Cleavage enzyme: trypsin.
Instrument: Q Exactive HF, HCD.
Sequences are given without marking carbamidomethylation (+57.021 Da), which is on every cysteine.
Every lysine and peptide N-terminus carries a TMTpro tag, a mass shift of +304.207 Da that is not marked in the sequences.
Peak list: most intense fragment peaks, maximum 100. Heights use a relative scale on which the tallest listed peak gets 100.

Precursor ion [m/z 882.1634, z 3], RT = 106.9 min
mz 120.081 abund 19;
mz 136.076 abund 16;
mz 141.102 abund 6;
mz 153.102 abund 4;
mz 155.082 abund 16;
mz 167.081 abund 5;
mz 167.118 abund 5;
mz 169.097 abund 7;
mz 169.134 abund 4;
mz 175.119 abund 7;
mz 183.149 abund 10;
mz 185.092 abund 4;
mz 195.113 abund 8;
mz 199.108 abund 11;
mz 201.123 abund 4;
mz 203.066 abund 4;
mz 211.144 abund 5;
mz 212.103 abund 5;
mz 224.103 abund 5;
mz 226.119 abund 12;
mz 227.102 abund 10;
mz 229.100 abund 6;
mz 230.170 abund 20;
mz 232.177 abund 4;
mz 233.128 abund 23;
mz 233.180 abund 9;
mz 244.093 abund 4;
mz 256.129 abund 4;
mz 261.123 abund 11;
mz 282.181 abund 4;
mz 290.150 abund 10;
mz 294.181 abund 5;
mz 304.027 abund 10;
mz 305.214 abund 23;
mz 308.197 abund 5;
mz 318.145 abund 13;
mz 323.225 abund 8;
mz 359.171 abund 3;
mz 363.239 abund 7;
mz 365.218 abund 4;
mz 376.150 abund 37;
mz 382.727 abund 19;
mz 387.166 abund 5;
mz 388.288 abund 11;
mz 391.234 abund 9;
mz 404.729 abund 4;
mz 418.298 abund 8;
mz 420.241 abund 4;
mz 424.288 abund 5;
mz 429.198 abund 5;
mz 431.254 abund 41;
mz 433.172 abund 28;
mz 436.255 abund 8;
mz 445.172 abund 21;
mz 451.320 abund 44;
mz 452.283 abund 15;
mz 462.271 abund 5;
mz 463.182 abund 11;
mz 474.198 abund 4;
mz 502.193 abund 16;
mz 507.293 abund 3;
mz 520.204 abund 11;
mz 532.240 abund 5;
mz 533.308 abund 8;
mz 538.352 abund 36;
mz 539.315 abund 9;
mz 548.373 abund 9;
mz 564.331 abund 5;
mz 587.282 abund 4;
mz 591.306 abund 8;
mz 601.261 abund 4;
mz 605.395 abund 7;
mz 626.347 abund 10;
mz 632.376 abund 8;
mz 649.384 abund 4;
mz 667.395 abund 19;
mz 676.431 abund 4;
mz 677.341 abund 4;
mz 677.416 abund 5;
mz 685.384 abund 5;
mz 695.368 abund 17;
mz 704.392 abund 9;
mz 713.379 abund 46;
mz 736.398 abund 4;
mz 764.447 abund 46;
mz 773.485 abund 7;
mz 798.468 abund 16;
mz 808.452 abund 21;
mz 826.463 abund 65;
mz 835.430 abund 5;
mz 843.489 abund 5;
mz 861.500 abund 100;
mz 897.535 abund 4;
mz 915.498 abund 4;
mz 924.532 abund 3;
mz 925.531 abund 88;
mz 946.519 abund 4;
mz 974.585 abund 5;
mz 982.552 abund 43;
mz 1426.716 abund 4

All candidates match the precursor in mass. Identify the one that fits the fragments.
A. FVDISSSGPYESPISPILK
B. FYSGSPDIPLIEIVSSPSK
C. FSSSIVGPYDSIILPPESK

C, FSSSIVGPYDSIILPPESK. b and y ions with a match: 2 for A, 4 for B and 15 for C.

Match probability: 0.99
Peak identities: 861.500 y5; 925.531 b6; 826.463 b5; 713.379 b4; 764.447 y4; 451.320 y1; 982.552 b7; 431.254 y5++; 376.150 int. PYD; 538.352 y2; 433.172 int. GPYD; 305.214 whole tag; 233.128 int. PY-CO; 808.452 b5-H2O; 667.395 y3; 382.727 y4++; 120.081 imm. F; 695.368 b4-H2O; 798.468 a5; 136.076 imm. Y; 155.082 int. GP; 452.283 b1; 318.145 int. GPY; 261.123 int. PY; 463.182 int. PYDS; 199.108 int. PE-CO; 227.102 int. PE; 626.347 b3; 183.149 int. LP-CO; 539.315 b2; 195.113 int. PP; 685.384 a4; 211.144 int. LP; 974.585 y6; 167.118 int. PP-CO; 843.489 y5-H2O; 308.197 int. LPP; 424.288 a1; 201.123 int. SI; 897.535 a6; 1426.716 b11-H2O; 649.384 y3-H2O; 203.066 int. DS